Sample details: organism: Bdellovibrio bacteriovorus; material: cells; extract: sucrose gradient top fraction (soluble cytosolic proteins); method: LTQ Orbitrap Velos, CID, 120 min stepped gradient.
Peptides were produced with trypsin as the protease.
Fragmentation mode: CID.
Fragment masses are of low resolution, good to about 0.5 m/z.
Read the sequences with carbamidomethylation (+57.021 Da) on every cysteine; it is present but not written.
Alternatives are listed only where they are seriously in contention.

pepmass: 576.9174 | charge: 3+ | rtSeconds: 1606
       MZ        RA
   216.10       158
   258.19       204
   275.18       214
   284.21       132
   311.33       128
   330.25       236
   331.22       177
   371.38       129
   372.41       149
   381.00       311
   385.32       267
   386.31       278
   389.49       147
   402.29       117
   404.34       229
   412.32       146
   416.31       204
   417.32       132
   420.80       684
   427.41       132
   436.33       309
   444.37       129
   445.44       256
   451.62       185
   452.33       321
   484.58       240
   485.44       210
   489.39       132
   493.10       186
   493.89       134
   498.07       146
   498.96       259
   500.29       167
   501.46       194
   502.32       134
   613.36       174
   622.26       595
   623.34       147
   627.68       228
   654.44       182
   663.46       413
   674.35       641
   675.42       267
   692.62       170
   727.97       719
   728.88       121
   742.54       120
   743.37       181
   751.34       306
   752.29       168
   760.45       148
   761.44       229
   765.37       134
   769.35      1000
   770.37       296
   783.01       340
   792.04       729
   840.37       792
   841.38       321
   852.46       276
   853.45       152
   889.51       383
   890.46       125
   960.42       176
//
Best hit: KSEAEESQAM[Oxidation]M[Oxidation]AEQK
Confidence in the match: 99%
Modified residues: oxidation on M10 and oxidation on M11
Formula: C67H113N19O30S2
Calculated mass: 1727.7342 Da
Precursor error: -2.2 ppm
Matched intensity: 62%
Bonds covered: 10 of 14
Protein: DUF4340 domain-containing protein (B9G79_13480, A0A1Z3NAN2)
Residues: 311-325
Taxon: Bdellovibrio bacteriovorus
Measured neutral mass: 1727.730 Da
Peak labels: b2 216.10, y2-NH3 258.19, y2 275.18, b7++ 381.00, y6++ 385.32, y3 404.34, b4 416.31, y7++ 420.80, b8-H2O++ 436.33, b8++ 445.44, y5 622.26, y5 13C 623.34, b12-H2O++ 654.44, b12++ 663.46, b6 674.35, b6 13C 675.42, b13++ 727.97, b7-H2O 743.37, b7 761.44, y6 769.35, y6 13C 770.37, b14-H2O++ 783.01, b14++ 792.04, y7 840.37, y7 13C 841.38, b8 889.51, b8 13C 890.46, b9 960.42